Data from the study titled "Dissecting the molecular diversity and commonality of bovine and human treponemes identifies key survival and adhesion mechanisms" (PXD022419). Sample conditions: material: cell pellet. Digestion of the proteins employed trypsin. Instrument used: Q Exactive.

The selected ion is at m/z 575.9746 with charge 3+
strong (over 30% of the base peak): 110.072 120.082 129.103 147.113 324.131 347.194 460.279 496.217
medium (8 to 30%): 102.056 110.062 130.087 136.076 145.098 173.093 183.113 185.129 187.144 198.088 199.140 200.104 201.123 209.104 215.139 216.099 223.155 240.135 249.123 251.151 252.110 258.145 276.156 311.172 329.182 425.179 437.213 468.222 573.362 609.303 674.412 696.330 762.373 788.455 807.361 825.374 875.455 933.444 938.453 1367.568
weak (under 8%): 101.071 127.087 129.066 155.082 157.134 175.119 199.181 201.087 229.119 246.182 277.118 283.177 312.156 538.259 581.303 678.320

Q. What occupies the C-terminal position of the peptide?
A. Lysine, K.

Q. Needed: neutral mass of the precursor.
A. Evaluating 3 × (m/z − 1.00728) gives 1724.902 Da.

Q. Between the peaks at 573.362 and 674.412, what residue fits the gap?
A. Taking the difference yields 101.050, in agreement with threonine (T), residue mass 101.048.

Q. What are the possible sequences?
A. ATDAHISEINTILAEK (99%)

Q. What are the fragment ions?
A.
110.072 → immonium H
460.279 → y4
129.103 → y1-18
147.113 → y1
496.217 → b5
347.194 → y3
324.131 → int DAH
258.145 → y2-18
145.098 → a2
102.056 → immonium E
468.222 → a5
130.087 → y1-17
276.156 → y2
825.374 → b8
609.303 → b6
807.361 → b8-18
573.362 → y5
173.093 → b2
674.412 → y6
788.455 → y7
216.099 → int NT
696.330 → b7
201.123 → int IS
187.144 → int TI-28
215.139 → int TI
209.104 → int AH
437.213 → int DAHI
185.129 → int LA
183.113 → int IS-18
425.179 → int TDAH
251.151 → int HI
329.182 → y3-18
198.088 → int NT-18
938.453 → b9
223.155 → int HI-28
678.320 → b7-18
157.134 → int LA-28
155.082 → b2-18
201.087 → int AE
581.303 → a6

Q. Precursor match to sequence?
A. Expected m/z 575.9721; deviation +4.3 ppm.

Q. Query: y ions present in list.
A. y1, y2, y3, y4, y5, y6 and y7.

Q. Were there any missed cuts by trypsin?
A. It has none.